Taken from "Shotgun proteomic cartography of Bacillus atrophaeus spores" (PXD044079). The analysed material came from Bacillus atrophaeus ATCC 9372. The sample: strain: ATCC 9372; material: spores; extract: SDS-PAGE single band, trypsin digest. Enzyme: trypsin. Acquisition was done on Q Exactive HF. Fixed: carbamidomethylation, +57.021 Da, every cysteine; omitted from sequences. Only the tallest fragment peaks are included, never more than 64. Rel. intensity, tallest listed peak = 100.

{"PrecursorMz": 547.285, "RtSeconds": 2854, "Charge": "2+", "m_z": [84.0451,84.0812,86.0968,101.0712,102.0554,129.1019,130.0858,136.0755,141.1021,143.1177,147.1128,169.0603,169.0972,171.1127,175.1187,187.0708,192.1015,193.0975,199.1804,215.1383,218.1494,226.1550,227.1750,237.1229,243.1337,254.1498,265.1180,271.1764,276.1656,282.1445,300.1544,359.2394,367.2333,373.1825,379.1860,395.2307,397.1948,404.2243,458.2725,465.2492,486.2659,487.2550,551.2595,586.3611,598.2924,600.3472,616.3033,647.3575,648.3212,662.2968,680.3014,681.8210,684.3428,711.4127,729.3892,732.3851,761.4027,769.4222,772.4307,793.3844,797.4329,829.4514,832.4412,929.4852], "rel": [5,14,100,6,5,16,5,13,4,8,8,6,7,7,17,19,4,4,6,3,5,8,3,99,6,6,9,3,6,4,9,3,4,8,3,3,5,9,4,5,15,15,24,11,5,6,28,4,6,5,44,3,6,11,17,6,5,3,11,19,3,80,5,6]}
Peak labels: 175.1187 = y1, 359.2394 = y3, 586.3611 = y5, 772.4307 = y7, 829.4514 = y8, 265.1180 = b2, 271.1764 = y2-NH3, 237.1229 = a2, 84.0451 = imm(E-H2O), 86.0968 = imm(L/I), 101.0712 = imm(Q), 102.0554 = imm(E), 136.0755 = imm(Y)
Candidate sequences:
  TYGGEVQAIR [0.99]
Modified residues: none; Formula: C47H76N14O16; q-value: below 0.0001; From protein: Oligopeptide ABC transporter ATP-binding protein (BATR1942_03365, A0ABM5LUV5); Position in protein: 16-25; Organism: Bacillus atrophaeus; Measured neutral mass: 1092.555 Da; Order not shown by the fragments: T1-Y2, G4-E5, V6-Q7, A8-I9
Probable second peptide in the scan: EGLLEM[Oxidation]QTR (2+), giving 187.0708 = b2, 276.1656 = y2, 300.1544 = b3, 404.2243 = y3, 551.2595 = y4, 680.3014 = y5, 793.3844 = y6